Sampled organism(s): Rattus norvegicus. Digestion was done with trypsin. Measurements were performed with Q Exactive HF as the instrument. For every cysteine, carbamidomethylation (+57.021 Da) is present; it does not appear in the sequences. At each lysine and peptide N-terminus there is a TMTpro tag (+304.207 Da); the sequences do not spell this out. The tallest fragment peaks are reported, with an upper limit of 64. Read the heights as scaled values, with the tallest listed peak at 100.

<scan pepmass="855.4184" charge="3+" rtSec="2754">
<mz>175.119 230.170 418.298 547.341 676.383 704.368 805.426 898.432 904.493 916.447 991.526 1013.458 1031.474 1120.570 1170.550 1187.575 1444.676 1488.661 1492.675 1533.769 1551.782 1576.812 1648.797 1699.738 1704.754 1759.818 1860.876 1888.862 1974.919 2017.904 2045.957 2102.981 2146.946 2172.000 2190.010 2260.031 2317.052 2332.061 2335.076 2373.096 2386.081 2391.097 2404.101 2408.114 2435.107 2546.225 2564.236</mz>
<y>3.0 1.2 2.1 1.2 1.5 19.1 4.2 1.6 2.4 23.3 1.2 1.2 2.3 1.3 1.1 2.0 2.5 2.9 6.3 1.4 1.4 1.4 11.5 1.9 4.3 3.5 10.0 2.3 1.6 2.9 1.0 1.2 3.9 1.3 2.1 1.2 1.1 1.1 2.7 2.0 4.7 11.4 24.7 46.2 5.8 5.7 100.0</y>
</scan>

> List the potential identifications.
IEEEVSEQERDPDGGAGSLSR
Conf.: very strong, 99%
Other possibilities: none

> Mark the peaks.
y1 (175.119), y8 (704.368), y10 (916.447), y11 (1031.474), y12 (1187.575), y14 (1444.676), y17 (1759.818), y18 (1888.862), y19 (2017.904), y20 (2146.946), b1 (418.298), b2 (547.341), b3 (676.383), b4 (805.426), b5 (904.493), b6 (991.526), b7 (1120.570), b10 (1533.769), b11 (1648.797), b13 (1860.876), b15 (1974.919), b16 (2045.957), b17 (2102.981), b18 (2190.010), y10-H2O (898.432), y11-H2O (1013.458), y12-NH3 (1170.550), b18-H2O (2172.000), b20-NH3 (2373.096), precursor (2564.236)